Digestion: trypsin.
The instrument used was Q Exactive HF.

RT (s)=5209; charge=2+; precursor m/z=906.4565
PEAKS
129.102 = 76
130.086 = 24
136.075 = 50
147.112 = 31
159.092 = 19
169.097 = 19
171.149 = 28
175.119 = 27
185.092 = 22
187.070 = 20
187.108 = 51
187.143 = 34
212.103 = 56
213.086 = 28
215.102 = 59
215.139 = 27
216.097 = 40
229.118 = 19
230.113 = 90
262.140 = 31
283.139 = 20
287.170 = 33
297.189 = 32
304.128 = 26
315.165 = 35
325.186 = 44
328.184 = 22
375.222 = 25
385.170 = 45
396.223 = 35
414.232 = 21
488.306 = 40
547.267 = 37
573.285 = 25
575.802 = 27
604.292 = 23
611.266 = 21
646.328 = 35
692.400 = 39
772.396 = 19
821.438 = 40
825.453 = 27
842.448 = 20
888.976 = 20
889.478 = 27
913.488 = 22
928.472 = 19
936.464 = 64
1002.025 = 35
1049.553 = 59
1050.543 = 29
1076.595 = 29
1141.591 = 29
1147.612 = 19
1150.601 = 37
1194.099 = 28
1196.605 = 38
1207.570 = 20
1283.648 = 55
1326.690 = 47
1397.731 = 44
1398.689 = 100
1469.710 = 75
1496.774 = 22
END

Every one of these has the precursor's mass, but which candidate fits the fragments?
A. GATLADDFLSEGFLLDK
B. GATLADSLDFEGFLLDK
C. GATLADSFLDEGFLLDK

Candidate C. Matches (b and y ions) = 11 for A, 12 for B and 14 for C.

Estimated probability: 0.99
Fragment assignments: y1-H2O at 129.102, y1-NH3 at 130.086, y1 at 147.112, b3-H2O at 212.103, b3 at 230.113, y2 at 262.140, b4-H2O at 325.186, y3 at 375.222, b5-H2O at 396.223, b5 at 414.232, y4 at 488.306, y6 at 692.400, y7 at 821.438, y8 at 936.464, y9 at 1049.553, y10 at 1196.605, y11 at 1283.648, y12 at 1398.689, y13 at 1469.710